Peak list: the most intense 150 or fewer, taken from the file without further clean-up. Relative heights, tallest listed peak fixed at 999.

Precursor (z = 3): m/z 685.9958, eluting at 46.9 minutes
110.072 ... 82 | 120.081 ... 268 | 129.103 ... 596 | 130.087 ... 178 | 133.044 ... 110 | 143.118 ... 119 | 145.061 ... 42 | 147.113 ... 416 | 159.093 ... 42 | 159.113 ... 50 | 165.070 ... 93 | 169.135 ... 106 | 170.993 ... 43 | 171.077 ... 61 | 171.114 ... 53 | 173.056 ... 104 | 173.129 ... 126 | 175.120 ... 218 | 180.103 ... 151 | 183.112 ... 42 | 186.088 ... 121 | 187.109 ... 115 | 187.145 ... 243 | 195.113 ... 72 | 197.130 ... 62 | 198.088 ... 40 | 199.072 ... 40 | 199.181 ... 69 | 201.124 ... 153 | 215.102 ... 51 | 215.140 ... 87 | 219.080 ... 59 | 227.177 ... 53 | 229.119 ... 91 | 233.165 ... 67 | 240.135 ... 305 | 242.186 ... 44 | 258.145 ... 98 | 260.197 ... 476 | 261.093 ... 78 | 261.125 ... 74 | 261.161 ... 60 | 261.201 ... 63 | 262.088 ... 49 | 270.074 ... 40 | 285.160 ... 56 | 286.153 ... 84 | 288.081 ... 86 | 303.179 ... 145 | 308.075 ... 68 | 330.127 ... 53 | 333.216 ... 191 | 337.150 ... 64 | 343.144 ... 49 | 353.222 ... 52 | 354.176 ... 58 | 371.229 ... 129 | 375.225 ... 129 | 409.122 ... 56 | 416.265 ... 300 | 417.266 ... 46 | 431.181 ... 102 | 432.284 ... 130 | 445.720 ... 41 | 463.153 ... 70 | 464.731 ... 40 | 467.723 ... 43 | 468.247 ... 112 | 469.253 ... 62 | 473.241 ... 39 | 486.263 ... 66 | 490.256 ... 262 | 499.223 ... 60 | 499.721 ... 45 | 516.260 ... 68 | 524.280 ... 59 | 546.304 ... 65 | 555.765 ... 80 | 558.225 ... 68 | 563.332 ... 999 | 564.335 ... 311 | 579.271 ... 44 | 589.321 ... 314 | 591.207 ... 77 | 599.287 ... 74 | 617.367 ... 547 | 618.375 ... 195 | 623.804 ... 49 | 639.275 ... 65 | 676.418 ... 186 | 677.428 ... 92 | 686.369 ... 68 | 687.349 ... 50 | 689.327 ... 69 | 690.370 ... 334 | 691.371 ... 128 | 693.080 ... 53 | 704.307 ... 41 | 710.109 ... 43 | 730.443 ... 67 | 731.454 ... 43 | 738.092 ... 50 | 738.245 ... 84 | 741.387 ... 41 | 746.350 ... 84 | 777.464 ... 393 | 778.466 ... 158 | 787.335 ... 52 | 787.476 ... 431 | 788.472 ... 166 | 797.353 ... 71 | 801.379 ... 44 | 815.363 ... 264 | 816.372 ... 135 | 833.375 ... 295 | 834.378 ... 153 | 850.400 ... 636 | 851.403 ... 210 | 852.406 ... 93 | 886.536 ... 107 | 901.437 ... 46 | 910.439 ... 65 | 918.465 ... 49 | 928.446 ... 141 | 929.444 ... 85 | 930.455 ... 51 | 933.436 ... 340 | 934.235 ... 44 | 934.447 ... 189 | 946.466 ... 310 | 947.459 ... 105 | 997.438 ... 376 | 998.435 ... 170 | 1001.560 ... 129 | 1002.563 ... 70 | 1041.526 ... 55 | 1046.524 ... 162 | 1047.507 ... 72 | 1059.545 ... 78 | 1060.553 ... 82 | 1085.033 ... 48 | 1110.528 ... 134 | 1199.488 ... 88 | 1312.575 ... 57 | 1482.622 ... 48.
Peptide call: EKIDMESLLM[Oxidation]C[Carbamidomethyl]TVDDLK
Confidence: 99%
Monoisotopic mass: 2054.9574 Da
Error: +4.0 ppm
Intensity explained: 45%
Backbone bonds with an ion: 14 of 16
Organism: Homo sapiens
Order taken from the database: E1-K2, M5-E6
Identified fragments:
  147.11 y1
  260.20 y2
  375.23 y3
  490.26 y4
  589.32 y5
  690.37 y6
  850.40 y7
  997.44 y8
  499.22 y8^2+
  1110.53 y9
  555.77 y9^2+
  258.15 b2
  371.23 b3
  486.26 b4
  746.35 b6
  833.38 b7
  946.47 b8
  1059.55 b9
  129.10 y1-H2O
  130.09 y1-NH3
  242.19 y2-H2O
  933.44 y8-CH4SO
  1046.52 y9-CH4SO
  240.14 b2-H2O
  353.22 b3-H2O
  468.25 b4-H2O
  599.29 b5-H2O
  815.36 b7-H2O
  928.45 b8-H2O
  464.73 b8-H2O^2+
  1041.53 b9-H2O
  918.47 a8
  409.12 internal-M[Oxidation]C[Carbamidomethyl]T
  431.18 internal-TVDD
  463.15 internal-DMES
  133.04 immonium C(cam)
  469.25 b4-H2O isotope
  499.72 y8^2+ isotope
  691.37 y6 isotope
  816.37 b7-H2O isotope
  834.38 b7 isotope
  851.40 y7 isotope
  852.41 y7 2nd isotope
  929.44 b8-H2O isotope
  930.46 b8-H2O 2nd isotope
  934.45 y8-CH4SO isotope
  998.44 y8 isotope
  1060.55 b9 isotope

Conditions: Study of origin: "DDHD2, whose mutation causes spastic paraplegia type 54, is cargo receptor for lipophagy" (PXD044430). The sample was obtained from Homo sapiens. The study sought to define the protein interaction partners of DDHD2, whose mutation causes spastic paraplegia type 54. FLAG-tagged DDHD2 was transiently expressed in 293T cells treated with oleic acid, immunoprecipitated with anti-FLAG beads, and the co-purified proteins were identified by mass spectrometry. Experimental condition: strain: 293T; material: cell lysate; genotype: FLAG-DDHD2 overexpression; treatment: oleic acid; extract: anti-FLAG immunoprecipitation. The digestion used trypsin. Instrument and fragmentation method: Orbitrap Fusion Lumos, HCD.